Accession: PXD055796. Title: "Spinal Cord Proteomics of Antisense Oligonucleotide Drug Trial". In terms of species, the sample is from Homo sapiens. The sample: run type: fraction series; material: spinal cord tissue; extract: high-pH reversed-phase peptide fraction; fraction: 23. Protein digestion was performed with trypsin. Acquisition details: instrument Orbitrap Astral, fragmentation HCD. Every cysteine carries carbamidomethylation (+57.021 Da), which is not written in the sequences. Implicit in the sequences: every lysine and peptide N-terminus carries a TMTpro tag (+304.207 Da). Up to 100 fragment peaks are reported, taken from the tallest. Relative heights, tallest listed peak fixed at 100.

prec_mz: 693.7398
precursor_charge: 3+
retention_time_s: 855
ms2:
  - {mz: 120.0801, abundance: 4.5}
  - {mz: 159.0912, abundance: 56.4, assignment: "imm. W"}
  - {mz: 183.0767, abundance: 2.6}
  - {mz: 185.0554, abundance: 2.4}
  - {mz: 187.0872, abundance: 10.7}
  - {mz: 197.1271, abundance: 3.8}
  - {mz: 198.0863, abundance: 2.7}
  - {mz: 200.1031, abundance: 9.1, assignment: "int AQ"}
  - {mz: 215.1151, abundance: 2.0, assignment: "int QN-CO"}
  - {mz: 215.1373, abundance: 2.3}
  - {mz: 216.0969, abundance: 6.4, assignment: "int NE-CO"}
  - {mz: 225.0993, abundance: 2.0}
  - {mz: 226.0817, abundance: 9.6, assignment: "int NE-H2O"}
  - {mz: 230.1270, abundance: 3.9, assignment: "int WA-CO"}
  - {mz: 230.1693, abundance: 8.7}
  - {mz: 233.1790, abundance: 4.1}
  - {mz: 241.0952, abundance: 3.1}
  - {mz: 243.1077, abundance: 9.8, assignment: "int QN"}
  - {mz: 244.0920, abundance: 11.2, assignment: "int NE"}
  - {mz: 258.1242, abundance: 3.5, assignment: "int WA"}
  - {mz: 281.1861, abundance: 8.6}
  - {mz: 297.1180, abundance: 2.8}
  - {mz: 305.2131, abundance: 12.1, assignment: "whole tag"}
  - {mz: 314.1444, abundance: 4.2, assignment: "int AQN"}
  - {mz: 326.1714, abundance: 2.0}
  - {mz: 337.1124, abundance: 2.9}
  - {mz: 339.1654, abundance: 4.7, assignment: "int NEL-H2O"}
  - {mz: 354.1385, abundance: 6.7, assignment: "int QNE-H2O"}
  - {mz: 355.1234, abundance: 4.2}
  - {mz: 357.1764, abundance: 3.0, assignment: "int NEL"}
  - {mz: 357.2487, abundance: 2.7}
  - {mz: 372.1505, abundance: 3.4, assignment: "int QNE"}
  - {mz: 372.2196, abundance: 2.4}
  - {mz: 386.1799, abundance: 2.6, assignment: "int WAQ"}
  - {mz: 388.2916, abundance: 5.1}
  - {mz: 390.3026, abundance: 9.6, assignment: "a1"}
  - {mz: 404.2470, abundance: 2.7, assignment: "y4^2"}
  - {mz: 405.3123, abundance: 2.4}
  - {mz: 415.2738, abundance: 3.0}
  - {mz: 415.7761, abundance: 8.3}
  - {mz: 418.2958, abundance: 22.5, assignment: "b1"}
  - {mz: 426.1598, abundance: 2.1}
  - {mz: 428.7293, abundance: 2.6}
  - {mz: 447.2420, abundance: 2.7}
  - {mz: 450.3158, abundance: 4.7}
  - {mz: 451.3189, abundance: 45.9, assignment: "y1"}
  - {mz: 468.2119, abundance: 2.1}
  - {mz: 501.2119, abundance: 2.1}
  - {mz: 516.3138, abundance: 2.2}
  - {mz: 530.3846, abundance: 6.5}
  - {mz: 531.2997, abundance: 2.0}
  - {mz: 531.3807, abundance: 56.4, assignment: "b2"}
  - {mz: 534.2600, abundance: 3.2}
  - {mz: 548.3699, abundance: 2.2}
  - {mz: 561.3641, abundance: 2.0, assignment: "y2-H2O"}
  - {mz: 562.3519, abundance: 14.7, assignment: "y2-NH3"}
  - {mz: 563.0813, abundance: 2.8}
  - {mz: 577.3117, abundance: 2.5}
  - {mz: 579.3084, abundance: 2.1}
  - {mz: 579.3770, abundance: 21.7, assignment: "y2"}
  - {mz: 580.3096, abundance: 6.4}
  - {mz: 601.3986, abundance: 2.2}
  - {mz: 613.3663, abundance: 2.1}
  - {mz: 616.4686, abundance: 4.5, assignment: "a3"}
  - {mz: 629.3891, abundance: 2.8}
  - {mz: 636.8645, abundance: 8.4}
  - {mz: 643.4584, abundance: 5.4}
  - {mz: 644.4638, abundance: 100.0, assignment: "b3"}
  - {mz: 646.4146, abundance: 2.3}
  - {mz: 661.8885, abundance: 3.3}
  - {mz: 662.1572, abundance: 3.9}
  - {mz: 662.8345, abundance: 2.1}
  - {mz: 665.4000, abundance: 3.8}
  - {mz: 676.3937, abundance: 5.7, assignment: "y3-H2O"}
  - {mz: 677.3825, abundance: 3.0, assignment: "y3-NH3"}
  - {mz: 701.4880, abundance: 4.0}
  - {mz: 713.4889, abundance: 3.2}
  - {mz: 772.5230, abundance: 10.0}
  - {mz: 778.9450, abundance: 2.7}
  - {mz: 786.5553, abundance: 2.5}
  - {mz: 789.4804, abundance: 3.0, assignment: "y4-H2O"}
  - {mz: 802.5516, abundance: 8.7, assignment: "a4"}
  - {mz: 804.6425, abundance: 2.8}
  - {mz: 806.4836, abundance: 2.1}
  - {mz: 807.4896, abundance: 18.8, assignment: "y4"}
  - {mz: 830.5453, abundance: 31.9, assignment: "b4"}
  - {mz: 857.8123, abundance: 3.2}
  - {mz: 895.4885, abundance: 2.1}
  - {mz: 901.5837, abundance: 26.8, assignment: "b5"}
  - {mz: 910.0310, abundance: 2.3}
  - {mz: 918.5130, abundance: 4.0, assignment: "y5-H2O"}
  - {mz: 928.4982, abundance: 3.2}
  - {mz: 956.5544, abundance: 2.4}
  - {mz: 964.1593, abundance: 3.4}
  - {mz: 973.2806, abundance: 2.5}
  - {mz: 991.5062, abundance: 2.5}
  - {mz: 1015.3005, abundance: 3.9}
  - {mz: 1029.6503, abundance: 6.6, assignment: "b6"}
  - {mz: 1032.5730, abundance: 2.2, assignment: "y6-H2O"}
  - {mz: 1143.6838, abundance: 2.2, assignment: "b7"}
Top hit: LLLWAQNELDQK
Confidence: 0.99
Other possibilities: none in contention
Elemental formula: C83[13C]14H157N19[15N]4O26; Theoretical neutral mass: 2078.2021 Da; Error: -2.2 ppm; Matched intensity: 70%; Taxon: Homo sapiens; Order taken from the database: L9-D10